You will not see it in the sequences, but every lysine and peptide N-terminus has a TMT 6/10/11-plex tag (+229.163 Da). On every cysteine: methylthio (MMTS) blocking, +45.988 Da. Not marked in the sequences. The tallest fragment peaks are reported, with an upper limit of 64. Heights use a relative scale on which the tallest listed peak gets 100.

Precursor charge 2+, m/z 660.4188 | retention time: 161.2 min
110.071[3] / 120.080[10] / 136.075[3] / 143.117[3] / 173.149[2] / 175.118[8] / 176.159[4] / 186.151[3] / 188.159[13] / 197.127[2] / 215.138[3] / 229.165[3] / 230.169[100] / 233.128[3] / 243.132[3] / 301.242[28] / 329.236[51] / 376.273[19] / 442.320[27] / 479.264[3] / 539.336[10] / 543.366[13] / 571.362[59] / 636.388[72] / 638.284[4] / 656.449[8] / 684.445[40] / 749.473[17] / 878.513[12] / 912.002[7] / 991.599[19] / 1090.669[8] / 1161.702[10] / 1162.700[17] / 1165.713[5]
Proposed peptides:
  VLELYPK: moderate, 70%
  VLELPYK: very weak, 20%
Matched peaks under the best match:
- intact tag, 230.169
- y3+, 636.388
- b3+, 571.362
- b1+, 329.236
- b4+, 684.445
- a1+, 301.242
- b2+, 442.320
- y1+, 376.273
- y6+, 991.599
- y4+, 749.473
- a3+, 543.366
- y5+, 878.513
- a4+, 656.449
- internal-LE-CO, 215.138
- imm Y, 136.075
- internal-LE, 243.132

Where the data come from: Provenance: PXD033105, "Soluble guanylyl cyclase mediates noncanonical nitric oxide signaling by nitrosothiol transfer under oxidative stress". The study's record names Mus musculus and Rattus norvegicus. The sample was digested using trypsin. The data come from Q Exactive HF.